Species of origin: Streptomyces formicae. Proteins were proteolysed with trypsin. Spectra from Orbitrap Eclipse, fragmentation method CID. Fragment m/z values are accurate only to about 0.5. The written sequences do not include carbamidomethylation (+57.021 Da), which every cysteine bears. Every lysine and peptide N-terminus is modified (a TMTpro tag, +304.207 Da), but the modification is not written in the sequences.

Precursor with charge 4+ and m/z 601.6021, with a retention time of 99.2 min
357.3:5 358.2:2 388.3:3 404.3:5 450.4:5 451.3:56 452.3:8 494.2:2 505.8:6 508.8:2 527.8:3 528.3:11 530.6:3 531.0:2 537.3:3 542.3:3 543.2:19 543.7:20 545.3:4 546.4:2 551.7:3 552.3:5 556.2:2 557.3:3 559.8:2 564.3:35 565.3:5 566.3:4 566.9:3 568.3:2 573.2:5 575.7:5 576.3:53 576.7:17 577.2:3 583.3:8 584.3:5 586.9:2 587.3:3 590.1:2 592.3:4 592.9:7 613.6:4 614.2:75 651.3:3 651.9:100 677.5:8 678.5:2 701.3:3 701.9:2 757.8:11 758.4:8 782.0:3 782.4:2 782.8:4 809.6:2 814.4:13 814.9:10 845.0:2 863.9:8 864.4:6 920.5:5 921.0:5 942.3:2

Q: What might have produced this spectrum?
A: HSGEFGGAAPDALLVLLK
Confidence: 99%

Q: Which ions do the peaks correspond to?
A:
- y1, 451.3
- y1 isotope, 452.3
- y2, 564.3
- y2 isotope, 565.3
- y3, 677.5
- y3 isotope, 678.5
- b13^2, 757.8
- b14^2, 814.4
- b15^2, 863.9

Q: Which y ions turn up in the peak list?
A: y1, y2 and y3.

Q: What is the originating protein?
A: N-acyl-L-amino acid amidohydrolase (KY5_1941c, A0A291Q5G9), residues 210 to 227.

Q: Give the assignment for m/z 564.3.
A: The peak at m/z 564.3 is y2: the last 2 residues (LK), charge 1+.

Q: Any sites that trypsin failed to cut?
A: Zero.